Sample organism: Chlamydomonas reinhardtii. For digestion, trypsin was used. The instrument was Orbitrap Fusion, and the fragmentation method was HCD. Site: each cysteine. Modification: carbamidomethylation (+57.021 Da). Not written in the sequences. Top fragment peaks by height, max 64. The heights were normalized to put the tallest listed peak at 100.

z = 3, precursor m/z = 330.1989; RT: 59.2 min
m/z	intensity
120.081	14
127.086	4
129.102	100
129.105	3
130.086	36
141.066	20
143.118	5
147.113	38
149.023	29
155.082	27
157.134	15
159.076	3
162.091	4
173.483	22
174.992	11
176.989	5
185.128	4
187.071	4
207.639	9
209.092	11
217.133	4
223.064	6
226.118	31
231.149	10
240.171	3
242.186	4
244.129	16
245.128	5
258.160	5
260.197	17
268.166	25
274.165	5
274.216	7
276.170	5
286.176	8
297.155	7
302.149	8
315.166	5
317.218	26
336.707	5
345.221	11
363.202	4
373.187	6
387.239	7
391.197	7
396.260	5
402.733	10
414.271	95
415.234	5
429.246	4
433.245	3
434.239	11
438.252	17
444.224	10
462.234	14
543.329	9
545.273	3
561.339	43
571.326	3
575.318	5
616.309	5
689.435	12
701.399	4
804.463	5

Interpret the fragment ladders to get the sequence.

Taking the precursor at m/z 330.1989 with its charge of 3+, we get a neutral mass of 987.575 Da.

From a start of water plus a proton (19.018), the y ions read from the C-terminal end:
y1 147.113: +128.095 = K
y2 260.197: +113.084 = L/I
y3 317.218: +57.021 = G
y4 414.271: +97.053 = P
y5 561.339: +147.068 = F
y6 689.435: +128.096 = K
y7 804.463: +115.028 = D
From the last y ion up to MH+: 184.12 = possibly A + L/I

b ladder, read from the N-terminal end, beginning with a proton (1.007):
b2 185.128: +184.121 = possibly A + L/I
b? 575.318: +390.190 = an unread stretch

Sequence with mass gaps: [184.121]DKFPGLK. Leu and Ile weigh the same, so both are written L.

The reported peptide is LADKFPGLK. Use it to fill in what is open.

LA weighs 184.121, for the gap of 184.121.
The whole peptide comes to 987.575 Da, against 987.575 measured.

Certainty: confident
Labelled peaks: 129.102 = y1-H2O | 414.271 = y4 | 561.339 = y5 | 147.113 = y1 | 130.086 = y1-NH3 | 155.082 = internal-PG | 317.218 = y3 | 268.166 = internal-PGL | 438.252 = y8^2+ | 260.197 = y2 | 244.129 = internal-DK | 157.134 = a2 | 120.081 = Imm-F | 462.234 = internal-ADKF | 689.435 = y6 | 345.221 = y6^2+ | 402.733 = y7^2+ | 207.639 = y4^2+ | 302.149 = internal-FPG | 391.197 = internal-DKF | 396.260 = y4-H2O | 804.463 = y7 | 336.707 = y6-NH3^2+ | 415.234 = internal-FPGL | 245.128 = internal-FP | 315.166 = internal-ADK | 575.318 = b5 | 276.170 = internal-KF | 429.246 = y8-H2O^2+ | 187.071 = internal-AD | 217.133 = internal-FP-CO | 242.186 = y2-H2O | 185.128 = b2 | 127.086 = internal-PG-CO | 159.076 = internal-AD-CO